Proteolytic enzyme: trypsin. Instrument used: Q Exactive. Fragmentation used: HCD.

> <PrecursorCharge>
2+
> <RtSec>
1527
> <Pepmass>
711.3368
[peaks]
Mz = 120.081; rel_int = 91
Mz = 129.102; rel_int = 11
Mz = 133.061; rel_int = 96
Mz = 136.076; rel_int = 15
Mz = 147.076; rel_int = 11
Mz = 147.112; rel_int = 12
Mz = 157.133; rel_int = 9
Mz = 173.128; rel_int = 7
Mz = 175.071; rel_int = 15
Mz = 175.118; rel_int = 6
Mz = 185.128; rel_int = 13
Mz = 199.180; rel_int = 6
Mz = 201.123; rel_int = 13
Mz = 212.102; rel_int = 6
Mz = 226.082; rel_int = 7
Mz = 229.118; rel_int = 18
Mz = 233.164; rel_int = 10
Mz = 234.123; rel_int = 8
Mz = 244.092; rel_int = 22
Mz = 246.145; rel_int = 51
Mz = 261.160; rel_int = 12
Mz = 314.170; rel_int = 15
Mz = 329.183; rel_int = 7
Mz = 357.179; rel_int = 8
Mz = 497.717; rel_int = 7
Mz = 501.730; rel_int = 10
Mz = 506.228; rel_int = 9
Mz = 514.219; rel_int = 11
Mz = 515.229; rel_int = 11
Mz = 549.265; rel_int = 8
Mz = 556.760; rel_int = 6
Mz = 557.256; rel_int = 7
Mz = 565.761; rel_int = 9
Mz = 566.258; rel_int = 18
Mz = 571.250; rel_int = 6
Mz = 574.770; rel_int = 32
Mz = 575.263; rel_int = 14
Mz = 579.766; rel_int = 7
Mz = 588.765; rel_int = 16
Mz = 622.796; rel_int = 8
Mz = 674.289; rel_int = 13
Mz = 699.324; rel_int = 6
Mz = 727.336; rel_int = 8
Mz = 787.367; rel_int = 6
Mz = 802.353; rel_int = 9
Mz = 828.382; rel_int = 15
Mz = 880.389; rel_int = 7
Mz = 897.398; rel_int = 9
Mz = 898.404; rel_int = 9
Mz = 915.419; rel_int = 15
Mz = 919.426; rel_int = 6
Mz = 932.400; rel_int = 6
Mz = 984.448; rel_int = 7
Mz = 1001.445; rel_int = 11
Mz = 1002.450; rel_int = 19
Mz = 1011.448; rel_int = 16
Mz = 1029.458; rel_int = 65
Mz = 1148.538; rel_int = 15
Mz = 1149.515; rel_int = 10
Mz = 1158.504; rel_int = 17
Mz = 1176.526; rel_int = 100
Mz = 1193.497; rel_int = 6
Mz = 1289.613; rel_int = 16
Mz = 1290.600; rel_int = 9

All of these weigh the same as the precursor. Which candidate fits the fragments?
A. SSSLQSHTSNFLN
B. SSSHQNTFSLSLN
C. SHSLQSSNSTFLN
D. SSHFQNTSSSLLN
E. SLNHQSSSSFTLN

A, that is, SSSLQSHTSNFLN. How many b and y ions match? 12 for A, 6 for B, 8 for C, 7 for D and 6 for E.

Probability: 0.99
Peak assignments: 1176.526 is b11, 133.061 is y1, 120.081 is Imm-F, 1029.458 is b10, 246.145 is y2, 244.092 is b3-H2O, 229.118 is y2-NH3, 1289.613 is b12, 588.765 is b11^2, 1011.448 is b10-H2O, 828.382 is b8, 175.071 is b2, 1148.538 is a11, 915.419 is b9, 201.123 is internal SL, 261.160 is internal FL, 147.076 is a2, 515.229 is b10^2, 233.164 is internal FL-CO, 506.228 is b10-H2O^2, 898.404 is b9-H2O iso1, 897.398 is b9-H2O, 357.179 is b4-H2O, 727.336 is b7, 579.766 is b11-H2O^2, 329.183 is internal SLQ, 173.128 is internal SL-CO, 919.426 is y8